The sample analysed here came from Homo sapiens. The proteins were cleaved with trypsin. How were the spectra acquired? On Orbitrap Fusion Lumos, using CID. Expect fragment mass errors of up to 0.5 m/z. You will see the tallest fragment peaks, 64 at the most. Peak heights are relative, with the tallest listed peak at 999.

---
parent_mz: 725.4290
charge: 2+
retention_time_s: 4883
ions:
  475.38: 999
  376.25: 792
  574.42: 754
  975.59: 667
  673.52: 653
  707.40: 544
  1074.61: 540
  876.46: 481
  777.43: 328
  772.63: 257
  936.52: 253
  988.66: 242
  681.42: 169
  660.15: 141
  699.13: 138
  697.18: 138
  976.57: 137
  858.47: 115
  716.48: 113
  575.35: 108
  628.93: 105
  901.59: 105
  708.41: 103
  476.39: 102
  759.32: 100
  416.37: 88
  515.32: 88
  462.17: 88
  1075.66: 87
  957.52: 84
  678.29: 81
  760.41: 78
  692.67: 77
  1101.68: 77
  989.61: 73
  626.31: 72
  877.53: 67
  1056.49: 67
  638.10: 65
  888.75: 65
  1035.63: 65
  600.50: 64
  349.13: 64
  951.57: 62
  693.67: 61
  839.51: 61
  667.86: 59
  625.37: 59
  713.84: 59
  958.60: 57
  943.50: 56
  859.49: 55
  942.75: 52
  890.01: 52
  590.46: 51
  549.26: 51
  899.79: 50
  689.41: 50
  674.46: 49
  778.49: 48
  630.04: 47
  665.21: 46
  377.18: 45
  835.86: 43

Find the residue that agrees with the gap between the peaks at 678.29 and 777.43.
The match is valine (V): gap 99.14, residue mass 99.07.

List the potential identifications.
* YGQISEVVVVK[TMT6plex] (prob. 99%)

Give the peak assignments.
376.25: y1 | 475.38: y2 | 574.42: y3 | 673.52: y4 | 772.63: y5 | 901.59: y6 | 988.66: y7 | 1101.68: y8 | 349.13: b3 | 462.17: b4 | 549.26: b5 | 678.29: b6 | 777.43: b7 | 876.46: b8 | 975.59: b9 | 1074.61: b10 | 759.32: b7-H2O | 858.47: b8-H2O | 957.52: b9-H2O | 716.48: prec-H2O(2+) | 377.18: y1 isotope | 476.39: y2 isotope | 575.35: y3 isotope | 674.46: y4 isotope | 778.49: b7 isotope | 877.53: b8 isotope | 976.57: b9 isotope | 989.61: y7 isotope | 1075.66: b10 isotope